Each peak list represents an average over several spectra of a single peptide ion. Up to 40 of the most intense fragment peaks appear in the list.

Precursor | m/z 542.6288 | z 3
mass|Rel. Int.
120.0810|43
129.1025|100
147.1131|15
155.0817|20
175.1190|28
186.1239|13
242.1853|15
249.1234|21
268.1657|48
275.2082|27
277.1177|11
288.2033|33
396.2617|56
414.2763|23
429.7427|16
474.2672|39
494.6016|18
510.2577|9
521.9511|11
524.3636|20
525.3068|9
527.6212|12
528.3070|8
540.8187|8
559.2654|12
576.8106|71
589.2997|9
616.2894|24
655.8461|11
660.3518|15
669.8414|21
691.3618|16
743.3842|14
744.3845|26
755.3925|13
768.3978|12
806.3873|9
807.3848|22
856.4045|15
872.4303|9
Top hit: VQTARPN[Deamidated]RIN[Deamidated]GEIR, 90%
Chemical formula: C67H116N24O23; Calculated monoisotopic mass: 1624.8645 Da; Explained intensity: 29%; Bonds covered: 5 of 13; Protein match: Translation initiation factor IF-3 (infC, P0A707); Residues: 7-20; Stretches of unproven order: V1-N7, R8-I9, G11-E12
Matched peaks: y1+ (175.12), y2+ (288.20), y4+ (474.27), y5+ (589.30), y7++ (429.74), b7+ (768.40), b10++ (576.81), b12++ (669.84), y12-NH3++ (691.36), y13-NH3++ (755.39)

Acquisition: Organism of origin: Escherichia coli. Peptides were fragmented with HCD.